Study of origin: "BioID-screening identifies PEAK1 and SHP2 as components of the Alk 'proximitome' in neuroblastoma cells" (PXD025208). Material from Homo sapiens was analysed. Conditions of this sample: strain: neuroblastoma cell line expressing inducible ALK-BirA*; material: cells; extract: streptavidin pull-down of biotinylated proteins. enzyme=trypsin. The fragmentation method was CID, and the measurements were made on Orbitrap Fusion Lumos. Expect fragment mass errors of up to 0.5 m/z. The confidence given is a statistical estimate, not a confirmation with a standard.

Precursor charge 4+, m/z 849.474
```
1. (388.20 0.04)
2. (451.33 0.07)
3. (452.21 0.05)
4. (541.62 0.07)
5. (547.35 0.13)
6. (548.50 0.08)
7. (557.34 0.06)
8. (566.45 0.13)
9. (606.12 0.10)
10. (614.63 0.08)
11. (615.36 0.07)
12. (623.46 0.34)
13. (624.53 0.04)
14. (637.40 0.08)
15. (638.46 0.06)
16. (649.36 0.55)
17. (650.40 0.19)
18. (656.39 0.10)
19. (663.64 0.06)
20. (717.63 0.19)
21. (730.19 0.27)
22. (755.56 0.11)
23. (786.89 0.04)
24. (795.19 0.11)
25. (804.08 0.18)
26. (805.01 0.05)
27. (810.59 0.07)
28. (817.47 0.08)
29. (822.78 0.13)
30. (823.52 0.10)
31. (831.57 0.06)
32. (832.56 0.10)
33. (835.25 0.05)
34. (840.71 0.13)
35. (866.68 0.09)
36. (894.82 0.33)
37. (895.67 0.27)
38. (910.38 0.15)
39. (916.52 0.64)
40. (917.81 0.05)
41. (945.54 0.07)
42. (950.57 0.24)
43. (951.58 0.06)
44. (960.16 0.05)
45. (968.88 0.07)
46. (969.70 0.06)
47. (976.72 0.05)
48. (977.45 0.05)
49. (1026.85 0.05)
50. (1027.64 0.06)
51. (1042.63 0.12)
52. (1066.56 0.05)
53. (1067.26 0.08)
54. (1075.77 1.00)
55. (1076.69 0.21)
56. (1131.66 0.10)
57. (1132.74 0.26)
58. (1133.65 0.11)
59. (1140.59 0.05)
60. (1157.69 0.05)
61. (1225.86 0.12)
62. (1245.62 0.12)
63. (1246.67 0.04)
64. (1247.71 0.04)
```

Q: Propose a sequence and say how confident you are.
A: NK[TMTpro]PTSLWNPTYGSWFTEK[TMTpro]PTK[TMTpro] - 99%

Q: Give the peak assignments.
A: 451.33 (y1), 649.36 (y3), 606.12 (y5++), 656.39 (y6++), 730.19 (y7++), 866.68 (y9++), 894.82 (y10++), 976.72 (y11++), 1075.77 (y13++), 717.63 (y13+++), 1132.74 (y14++), 755.56 (y14+++), 1225.86 (y15++), 817.47 (y15+++), 547.35 (b2), 945.54 (b6), 1131.66 (b7), 566.45 (b7++), 1245.62 (b8), 623.46 (b8++), 804.08 (b11++), 968.88 (b14++), 1042.63 (b15++), 1157.69 (b17++), 916.52 (b18+++), 832.56 (b12++ or b5), 650.40 (y3 iso1), 1246.67 (b8 iso1)